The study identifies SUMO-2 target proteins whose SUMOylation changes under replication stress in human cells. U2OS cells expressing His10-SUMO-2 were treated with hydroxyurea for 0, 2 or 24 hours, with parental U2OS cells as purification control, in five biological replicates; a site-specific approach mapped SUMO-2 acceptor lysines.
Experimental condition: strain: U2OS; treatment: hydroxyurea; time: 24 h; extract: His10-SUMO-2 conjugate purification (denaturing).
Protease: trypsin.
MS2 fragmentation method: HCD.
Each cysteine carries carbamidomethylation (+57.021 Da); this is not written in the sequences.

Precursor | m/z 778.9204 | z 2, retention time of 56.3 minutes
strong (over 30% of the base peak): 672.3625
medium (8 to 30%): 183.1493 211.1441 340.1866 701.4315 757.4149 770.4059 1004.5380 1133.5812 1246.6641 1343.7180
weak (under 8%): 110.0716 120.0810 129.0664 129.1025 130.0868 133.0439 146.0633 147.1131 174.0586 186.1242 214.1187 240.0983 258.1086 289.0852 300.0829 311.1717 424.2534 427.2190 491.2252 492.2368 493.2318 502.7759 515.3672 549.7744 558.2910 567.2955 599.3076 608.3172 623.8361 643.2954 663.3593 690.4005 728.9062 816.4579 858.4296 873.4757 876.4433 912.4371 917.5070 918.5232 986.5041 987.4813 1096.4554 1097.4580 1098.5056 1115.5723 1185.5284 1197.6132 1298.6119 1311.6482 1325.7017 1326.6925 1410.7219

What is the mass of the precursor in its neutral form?
Applying (m/z − 1.00728) × 2 yields 1555.826 Da.

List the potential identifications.
1) (carb)-GIPLESTDGERLVK | 0.99

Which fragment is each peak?
129.1025: y1-H2O
130.0868: y1-NH3
147.1131: y1
183.1493: internal-IP-CO
186.1242: a2
211.1441: internal-IP
214.1187: b2
311.1717: b3
340.1866: internal-PLE
424.2534: b4
427.2190: internal-PLES
502.7759: y9^2
515.3672: y4
558.2910: y10-H2O^2
567.2955: y10^2
623.8361: y11^2
643.2954: internal-PLESTD
663.3593: y12-H2O^2
672.3625: y12^2
701.4315: y6
728.9062: y13^2
770.4059: precursor-NH3^2
816.4579: y7
917.5070: y8
1004.5380: y9
1115.5723: y10-H2O
1133.5812: y10
1246.6641: y11
1311.6482: b12
1325.7017: y12-H2O
1326.6925: y12-NH3
1343.7180: y12
1410.7219: b13